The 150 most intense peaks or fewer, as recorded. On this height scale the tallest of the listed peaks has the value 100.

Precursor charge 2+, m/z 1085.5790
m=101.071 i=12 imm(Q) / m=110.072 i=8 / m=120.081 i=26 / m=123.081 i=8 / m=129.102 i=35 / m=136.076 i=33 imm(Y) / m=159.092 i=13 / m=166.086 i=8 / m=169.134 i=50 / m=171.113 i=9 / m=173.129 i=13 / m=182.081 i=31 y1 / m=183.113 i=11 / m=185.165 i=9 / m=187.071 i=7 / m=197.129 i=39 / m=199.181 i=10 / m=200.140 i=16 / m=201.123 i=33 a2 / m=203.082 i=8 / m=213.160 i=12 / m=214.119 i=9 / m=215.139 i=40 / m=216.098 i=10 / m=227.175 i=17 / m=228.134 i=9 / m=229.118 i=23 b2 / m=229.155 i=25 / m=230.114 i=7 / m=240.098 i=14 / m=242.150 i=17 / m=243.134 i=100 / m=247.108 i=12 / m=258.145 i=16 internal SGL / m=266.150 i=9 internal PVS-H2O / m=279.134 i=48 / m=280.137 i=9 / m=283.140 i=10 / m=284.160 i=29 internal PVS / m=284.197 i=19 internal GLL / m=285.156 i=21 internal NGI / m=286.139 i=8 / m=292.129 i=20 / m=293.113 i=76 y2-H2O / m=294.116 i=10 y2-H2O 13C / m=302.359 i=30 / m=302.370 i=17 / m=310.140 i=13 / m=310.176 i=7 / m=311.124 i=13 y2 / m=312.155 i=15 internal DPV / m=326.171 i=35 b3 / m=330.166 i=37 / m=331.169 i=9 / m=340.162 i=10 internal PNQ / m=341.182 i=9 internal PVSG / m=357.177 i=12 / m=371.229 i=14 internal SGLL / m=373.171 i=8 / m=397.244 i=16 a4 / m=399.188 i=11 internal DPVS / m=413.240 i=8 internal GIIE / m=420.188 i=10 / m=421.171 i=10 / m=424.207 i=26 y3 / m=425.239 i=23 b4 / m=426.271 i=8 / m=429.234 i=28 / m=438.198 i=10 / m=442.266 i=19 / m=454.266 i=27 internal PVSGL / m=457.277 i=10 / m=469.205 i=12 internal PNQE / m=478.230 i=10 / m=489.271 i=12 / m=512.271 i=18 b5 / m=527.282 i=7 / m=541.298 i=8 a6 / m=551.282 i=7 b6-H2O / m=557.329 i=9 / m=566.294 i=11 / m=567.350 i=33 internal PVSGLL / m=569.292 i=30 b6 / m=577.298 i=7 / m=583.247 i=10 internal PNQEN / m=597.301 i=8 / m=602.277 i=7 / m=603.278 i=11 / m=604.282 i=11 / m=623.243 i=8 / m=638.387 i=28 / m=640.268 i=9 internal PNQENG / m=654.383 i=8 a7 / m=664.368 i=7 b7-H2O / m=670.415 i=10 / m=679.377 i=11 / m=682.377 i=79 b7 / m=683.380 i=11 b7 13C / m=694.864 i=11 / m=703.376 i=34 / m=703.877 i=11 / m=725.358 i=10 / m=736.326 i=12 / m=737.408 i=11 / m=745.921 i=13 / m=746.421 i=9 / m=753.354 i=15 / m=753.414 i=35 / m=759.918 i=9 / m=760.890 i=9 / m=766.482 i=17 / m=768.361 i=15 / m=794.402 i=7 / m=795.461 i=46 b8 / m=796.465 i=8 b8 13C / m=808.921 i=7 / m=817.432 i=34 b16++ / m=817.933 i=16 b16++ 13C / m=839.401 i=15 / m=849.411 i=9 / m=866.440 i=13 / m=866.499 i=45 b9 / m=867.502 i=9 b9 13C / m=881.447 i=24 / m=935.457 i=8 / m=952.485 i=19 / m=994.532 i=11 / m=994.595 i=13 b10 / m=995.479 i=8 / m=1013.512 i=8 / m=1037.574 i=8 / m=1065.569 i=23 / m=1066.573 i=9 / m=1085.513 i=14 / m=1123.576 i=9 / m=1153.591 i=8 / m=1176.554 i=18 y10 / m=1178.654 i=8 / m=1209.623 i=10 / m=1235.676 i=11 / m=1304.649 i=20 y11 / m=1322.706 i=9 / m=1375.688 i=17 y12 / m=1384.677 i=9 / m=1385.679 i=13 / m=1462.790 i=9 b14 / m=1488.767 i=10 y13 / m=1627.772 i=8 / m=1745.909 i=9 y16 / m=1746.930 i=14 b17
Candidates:
  IDPVSGLLAKPNQENGIIEY, 0.99
Mods: none | Cleavages seen: 14 of 19 | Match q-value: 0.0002 | Specificity: one end was not made by the enzyme | Residues the ladder does not order: I1-D2, P11-E14, N15-G16

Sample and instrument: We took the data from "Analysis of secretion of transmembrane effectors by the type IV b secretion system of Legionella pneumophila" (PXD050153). The sample was taken from Legionella pneumophila. The protease used was trypsin. The instrument in this experiment was Q Exactive; ions were fragmented by HCD.